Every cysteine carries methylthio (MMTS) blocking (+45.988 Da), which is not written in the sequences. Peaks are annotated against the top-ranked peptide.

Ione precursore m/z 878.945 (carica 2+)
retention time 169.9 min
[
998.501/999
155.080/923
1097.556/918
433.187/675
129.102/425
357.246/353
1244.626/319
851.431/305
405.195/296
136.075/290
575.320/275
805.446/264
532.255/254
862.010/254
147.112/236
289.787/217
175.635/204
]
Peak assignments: y1 (147.112); y3 (357.246); y5 (575.320); y7 (851.431); y8 (998.501); y9 (1097.556); y10 (1244.626); y1-H2O (129.102); internal-PG (155.080); internal-PGMF (433.187); internal-PGMFV (532.255)
Peptide matches:
1) GGIPGMFVFFEMSPLK, probability 90%
Modified residues: none | Molecular formula: C84H125N17O20S2 | Calculated mass: 1755.8728 Da | Explained intensity: 79% | Source protein: ER-derived vesicles protein ERV46 (ERV46, P39727) | Protein positions: 351-366

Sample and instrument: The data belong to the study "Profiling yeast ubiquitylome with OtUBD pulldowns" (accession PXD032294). Source organism: Saccharomyces cerevisiae. Conditions of this sample: material: whole cell lysate, affinity pulldown eluate; medium: YPD; time: mid-exponential phase. Digested with trypsin. The data come from Q Exactive.